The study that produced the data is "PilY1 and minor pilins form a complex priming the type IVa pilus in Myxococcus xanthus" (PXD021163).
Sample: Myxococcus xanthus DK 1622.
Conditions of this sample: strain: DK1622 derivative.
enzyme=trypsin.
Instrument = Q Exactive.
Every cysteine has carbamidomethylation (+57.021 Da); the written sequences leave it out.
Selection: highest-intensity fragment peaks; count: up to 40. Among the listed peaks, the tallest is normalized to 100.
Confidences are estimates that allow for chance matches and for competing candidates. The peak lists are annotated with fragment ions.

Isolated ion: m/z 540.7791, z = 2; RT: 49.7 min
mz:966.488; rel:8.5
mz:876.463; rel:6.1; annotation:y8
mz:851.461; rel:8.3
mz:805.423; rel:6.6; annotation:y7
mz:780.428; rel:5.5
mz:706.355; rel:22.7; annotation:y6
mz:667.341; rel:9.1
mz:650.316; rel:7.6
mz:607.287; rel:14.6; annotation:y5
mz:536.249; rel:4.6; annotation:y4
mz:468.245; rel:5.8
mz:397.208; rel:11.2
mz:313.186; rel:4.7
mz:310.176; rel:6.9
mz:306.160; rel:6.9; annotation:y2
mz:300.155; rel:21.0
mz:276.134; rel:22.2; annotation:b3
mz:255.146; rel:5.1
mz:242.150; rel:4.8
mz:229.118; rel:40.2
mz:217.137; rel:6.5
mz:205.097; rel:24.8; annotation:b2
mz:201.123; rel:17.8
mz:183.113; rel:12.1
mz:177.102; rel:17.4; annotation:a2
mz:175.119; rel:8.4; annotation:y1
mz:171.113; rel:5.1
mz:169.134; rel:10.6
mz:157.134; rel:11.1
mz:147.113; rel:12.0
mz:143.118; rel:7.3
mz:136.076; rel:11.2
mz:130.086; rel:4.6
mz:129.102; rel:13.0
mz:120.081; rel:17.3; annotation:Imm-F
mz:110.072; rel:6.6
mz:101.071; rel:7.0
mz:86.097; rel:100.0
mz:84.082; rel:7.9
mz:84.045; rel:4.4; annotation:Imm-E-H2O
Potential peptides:
1. GFAVVATEMR | 0.99
Formula: C47H77N13O14S
Explained intensity: 30%
Backbone bonds with an ion: 7 of 9
Observed mass: 1079.544 Da
Residues the ladder does not order: G1-F2, T7-E8